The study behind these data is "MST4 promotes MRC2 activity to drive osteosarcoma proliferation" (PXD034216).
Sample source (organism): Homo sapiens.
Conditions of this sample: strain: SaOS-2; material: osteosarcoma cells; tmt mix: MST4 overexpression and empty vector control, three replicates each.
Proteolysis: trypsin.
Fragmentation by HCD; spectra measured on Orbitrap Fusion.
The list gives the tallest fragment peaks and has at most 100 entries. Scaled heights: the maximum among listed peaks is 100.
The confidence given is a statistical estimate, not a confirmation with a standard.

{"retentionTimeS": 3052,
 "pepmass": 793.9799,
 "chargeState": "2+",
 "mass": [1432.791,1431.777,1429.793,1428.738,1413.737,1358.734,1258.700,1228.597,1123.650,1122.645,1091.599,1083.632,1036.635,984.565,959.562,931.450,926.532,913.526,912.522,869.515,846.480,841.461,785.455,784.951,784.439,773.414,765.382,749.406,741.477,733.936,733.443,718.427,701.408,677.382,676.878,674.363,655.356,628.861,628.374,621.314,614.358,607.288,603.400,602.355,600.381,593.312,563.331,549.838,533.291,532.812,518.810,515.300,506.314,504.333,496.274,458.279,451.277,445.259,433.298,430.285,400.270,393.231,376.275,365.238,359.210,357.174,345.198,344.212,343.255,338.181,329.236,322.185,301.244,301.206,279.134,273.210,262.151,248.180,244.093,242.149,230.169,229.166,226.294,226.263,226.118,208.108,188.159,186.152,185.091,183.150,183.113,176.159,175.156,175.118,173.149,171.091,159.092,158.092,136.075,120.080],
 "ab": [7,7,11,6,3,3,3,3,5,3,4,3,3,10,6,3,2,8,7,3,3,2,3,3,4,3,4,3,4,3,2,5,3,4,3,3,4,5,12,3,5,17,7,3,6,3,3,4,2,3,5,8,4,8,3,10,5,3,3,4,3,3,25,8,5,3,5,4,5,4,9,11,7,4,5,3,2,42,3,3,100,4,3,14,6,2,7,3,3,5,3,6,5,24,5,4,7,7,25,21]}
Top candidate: [TMT6plex]-VEGILQDVQK[TMT6plex]
Certainty: 99%
Calculated monoisotopic mass: 1585.9445 Da | Intensity explained: 32% | Backbone bonds with an ion: 9 of 9 | Protein match: DNA-binding protein RFX5 (RFX5, P48382) | Protein's organism: Homo sapiens | Observed mass: 1585.945 Da | Order not fixed by the main ion series: none
Fragment matches: 230.169: whole tag, 301.244: a1, 329.236: b1, 376.275: y1, 430.285: a2, 458.279: b2, 504.333: y2, 515.300: b3, 603.400: y3, 701.408: y4-NH3, 718.427: y4, 741.477: b5, 785.455: p-NH3(2+), 846.480: y5, 869.515: b6, 959.562: y6, 984.565: b7, 1083.632: b8, 1258.700: y9